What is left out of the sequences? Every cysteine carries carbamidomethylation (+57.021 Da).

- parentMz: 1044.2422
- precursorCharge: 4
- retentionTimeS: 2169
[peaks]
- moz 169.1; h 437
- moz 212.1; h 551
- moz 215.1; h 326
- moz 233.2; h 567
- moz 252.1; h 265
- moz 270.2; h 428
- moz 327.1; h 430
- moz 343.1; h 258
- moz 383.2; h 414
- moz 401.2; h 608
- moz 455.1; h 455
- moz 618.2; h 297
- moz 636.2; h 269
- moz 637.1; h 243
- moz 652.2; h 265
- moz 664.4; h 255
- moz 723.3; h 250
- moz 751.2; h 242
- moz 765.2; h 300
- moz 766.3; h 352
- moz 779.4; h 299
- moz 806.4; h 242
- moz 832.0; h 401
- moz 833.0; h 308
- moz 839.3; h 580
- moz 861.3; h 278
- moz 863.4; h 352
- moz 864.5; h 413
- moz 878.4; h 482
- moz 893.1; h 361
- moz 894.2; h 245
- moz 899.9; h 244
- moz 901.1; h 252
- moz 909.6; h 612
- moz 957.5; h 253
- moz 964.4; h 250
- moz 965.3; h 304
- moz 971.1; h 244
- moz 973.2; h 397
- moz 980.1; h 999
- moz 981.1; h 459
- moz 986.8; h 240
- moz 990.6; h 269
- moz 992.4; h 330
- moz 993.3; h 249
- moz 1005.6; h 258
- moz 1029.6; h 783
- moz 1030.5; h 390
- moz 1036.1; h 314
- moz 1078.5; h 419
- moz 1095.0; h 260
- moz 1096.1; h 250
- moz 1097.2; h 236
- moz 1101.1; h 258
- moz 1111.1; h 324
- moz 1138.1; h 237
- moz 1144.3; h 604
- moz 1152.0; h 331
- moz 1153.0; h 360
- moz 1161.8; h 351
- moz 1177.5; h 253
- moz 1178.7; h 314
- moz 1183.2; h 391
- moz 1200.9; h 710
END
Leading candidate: LMGFGMQLLDQVDPNPDNMVCAGIIHTQSQQVGCLMR (prob. 99%)
Formula: C175H285N51O55S6 | Monoisotopic mass: 4172.9396 Da | Share of listed intensity explained: 26% | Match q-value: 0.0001 | Precursor neutral mass: 4172.940 Da
Matched peaks:
y18^2+	1029.6
y24^3+	909.6
y3-H2O	401.2
y22^3+	839.3
b8	878.4
y9	1078.5
y7	863.4
y20^2+	1152.0
b7	765.2
y13^2+	779.4
y5-H2O or b11^2+	618.2
b8-NH3	861.3
y5	636.2
y19^2+	1095.0
y16^2+	899.9

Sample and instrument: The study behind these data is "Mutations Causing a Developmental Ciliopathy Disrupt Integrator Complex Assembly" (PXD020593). The study covers Drosophila melanogaster and Homo sapiens. Experimental condition: strain: S2. The protease here was trypsin. The instrument was Orbitrap Fusion. Fragments were measured at unit resolution, so match them within 0.5 m/z.